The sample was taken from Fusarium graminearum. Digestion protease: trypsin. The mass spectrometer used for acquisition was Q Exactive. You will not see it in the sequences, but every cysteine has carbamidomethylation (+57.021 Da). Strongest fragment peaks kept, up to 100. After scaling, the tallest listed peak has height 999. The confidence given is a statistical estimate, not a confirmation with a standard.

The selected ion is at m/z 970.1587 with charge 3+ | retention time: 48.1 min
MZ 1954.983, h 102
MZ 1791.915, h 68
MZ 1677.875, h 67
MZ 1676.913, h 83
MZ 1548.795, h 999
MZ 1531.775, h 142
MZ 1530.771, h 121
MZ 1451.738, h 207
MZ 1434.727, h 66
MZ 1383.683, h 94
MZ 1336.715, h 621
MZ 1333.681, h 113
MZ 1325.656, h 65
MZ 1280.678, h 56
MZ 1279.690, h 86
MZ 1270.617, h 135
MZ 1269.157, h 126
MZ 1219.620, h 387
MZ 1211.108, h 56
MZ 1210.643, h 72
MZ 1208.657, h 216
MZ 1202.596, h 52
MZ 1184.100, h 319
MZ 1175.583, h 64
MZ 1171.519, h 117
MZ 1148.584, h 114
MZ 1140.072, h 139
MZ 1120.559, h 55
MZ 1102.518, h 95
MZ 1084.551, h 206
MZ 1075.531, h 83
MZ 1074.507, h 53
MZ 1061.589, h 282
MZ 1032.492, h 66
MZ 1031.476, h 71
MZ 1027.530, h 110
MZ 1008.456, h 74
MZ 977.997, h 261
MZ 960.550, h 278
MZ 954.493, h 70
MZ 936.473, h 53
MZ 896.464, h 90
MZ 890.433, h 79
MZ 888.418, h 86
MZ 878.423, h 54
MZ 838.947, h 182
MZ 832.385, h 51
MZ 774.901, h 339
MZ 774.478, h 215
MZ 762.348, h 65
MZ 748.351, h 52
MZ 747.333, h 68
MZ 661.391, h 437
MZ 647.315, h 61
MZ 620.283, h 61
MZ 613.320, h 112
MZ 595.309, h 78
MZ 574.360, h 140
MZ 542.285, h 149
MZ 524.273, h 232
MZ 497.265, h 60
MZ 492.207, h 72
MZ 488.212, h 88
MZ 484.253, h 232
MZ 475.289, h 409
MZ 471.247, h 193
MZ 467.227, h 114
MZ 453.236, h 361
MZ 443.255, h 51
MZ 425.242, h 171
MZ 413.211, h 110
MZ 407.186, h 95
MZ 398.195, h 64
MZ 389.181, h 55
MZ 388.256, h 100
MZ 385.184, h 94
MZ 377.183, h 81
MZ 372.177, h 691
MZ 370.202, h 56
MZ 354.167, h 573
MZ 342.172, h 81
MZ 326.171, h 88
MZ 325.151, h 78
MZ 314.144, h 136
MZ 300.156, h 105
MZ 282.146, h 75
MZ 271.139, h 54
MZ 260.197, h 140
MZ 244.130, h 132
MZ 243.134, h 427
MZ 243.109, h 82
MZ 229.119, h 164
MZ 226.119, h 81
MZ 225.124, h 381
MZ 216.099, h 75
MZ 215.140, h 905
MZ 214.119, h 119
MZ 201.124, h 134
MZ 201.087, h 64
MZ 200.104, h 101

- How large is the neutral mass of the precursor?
  With 1.00728 as the proton mass, (m/z − 1.00728) × 3 = 2907.454 Da.

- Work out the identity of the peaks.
  260.197 -> y2 | 388.256 -> y3 | 475.289 -> y4 | 574.360 -> y5 | 661.391 -> y6 | 774.478 -> y7 | 960.550 -> y9 | 1061.589 -> y10 | 1208.657 -> y11 | 1279.690 -> y12 | 1336.715 -> y13 | 1451.738 -> y14 | 1548.795 -> y15 | 774.901 -> y15++ | 838.947 -> y16++ | 1791.915 -> y17 | 896.464 -> y17++ | 1954.983 -> y18 | 977.997 -> y18++ | 1027.530 -> y19++ | 1084.551 -> y20++ | 1148.584 -> y21++ | 1184.100 -> y22++ | 1219.620 -> y23++ | 1269.157 -> y24++ | 1333.681 -> y25++ | 243.134 -> b2 | 372.177 -> b3 | 471.247 -> b4 | 542.285 -> b5 | 613.320 -> b6 | 954.493 -> b9 | 443.255 -> y8-H2O++ | 1434.727 -> y14-NH3 | 1530.771 -> y15-H2O | 1531.775 -> y15-NH3 | 1140.072 -> y21-NH3++ | 1175.583 -> y22-NH3++ | 1211.108 -> y23-NH3++ | 225.124 -> b2-H2O | 354.167 -> b3-H2O | 453.236 -> b4-H2O | 524.273 -> b5-H2O | 595.309 -> b6-H2O | 936.473 -> b9-H2O | 215.140 -> a2 | 200.104 -> internal AQ | 201.124 -> internal IS | 214.119 -> internal NV | 216.099 -> internal SQ | 229.119 -> internal EV | 243.109 -> internal QN | 244.130 -> internal DK | 271.139 -> internal AAQ | 282.146 -> internal EVA-H2O | 300.156 -> internal EVA | 377.183 -> internal NVY | 385.184 -> internal AAQN | 488.212 -> internal PN(deam)GAF | 492.207 -> internal NVYD

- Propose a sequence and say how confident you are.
  EIEVAAQNVYDKPN(deam)GAFTGEISVSQLK - very high, 99%

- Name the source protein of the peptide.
  Triosephosphate isomerase (FUG_LOCUS103904, A0A2H3G528, Gibberella zeae), residues 57 to 83.

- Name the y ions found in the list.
  y2, y3, y4, y5, y6, y7, y9, y10, y11, y12, y13, y14, y15, y16, y17, y18, y19, y20, y21, y22, y23, y24 and y25.

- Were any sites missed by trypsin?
  Count: 0.